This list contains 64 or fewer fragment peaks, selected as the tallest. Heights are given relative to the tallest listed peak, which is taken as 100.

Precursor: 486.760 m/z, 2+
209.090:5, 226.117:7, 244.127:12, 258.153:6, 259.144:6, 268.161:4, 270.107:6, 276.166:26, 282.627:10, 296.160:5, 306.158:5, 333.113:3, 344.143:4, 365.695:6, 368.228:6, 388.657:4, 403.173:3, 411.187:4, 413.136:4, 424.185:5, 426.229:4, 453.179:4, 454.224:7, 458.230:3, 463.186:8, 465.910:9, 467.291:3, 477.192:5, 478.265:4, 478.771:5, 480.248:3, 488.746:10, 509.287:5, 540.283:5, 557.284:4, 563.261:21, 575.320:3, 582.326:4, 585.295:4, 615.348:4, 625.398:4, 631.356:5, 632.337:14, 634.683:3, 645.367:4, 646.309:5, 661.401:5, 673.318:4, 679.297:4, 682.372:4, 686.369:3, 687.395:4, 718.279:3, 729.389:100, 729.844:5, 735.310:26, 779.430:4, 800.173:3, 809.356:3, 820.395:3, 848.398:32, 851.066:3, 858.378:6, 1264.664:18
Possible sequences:
* DKPGALDTR | 0.99
Modifications: none | Molecular formula: C40H69N13O15 | Monoisotopic mass: 971.5036 Da | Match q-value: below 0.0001 | Protein: YciI-like protein (CCNA_00067, A0A0H3C3P4) | Location: 10-18 | Observed mass: 971.505 Da
What each peak is:
m/z 729.389: y(7)
m/z 276.166: y(2)
m/z 632.337: y(6)
m/z 244.127: b(2)
m/z 226.117: b(2)-H2O
m/z 259.144: y(2)-NH3
m/z 258.153: y(2)-H2O
m/z 582.326: b(6)
m/z 575.320: y(5)

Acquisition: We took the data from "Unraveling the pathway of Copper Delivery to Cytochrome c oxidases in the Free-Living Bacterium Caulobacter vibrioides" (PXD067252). In terms of species, the sample is from Caulobacter vibrioides NA1000. Conditions of this sample: strain: NA1000; material: whole cells. The peptides result from digestion with trypsin. The data come from timsTOF Pro.